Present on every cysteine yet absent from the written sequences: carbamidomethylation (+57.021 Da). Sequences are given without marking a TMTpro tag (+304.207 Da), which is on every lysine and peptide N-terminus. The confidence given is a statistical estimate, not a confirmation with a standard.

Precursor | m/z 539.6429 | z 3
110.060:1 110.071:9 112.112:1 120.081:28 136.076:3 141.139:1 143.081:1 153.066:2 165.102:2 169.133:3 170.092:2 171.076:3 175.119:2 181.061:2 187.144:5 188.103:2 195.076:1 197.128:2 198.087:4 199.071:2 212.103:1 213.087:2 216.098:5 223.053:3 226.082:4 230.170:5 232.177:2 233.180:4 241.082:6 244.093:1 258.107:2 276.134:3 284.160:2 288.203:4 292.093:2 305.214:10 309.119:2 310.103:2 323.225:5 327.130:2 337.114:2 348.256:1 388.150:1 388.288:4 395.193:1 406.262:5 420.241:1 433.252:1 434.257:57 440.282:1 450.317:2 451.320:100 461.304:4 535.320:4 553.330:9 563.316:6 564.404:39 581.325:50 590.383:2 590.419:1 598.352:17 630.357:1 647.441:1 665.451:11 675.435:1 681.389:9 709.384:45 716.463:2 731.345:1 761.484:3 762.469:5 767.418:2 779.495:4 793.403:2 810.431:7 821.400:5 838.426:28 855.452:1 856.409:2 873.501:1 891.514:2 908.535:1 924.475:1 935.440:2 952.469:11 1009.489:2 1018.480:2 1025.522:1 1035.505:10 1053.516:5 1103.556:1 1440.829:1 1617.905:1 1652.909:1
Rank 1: EFQENTIK
Estimated confidence: confident
Not ruled out: none in contention
Elemental formula: C60[13C]14H119N13[15N]4O22; Theoretical neutral mass: 1615.9067 Da; Matched intensity: 76%; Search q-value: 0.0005; Neutral mass: 1615.907 Da
Annotated peaks: imm(F) (120.081), internal NT-CO (188.103), internal NT-H2O (198.087), internal NT (216.098), internal EN-H2O (226.082), internal EN (244.093), internal QE (258.107), internal FQ (276.134), cleaved tag (305.214), a1 (406.262), b1 (434.257), y1 (451.320), a2 (553.330), b2-H2O (563.316), y2 (564.404), b2 (581.325), y3-H2O (647.441), y3 (665.451), a3 (681.389), b3 (709.384), y4-H2O (761.484), y4-NH3 (762.469), y4 (779.495), a4 (810.431), b4-NH3 (821.400), b4 (838.426), y5-NH3 (891.514), y5 (908.535), a5 (924.475), b5-NH3 (935.440), b5 (952.469), a6 (1025.522), b6-H2O (1035.505), b6 (1053.516)

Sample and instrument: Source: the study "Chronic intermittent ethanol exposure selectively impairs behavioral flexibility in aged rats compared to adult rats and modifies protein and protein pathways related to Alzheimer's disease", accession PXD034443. This sample is of Rattus norvegicus origin. Recorded for this sample: material: hippocampus; time: aged (70 weeks old at start); tmt mix: ethanol gavage and water gavage rats; fraction: 21. Digest: trypsin. Instrument = Q Exactive HF.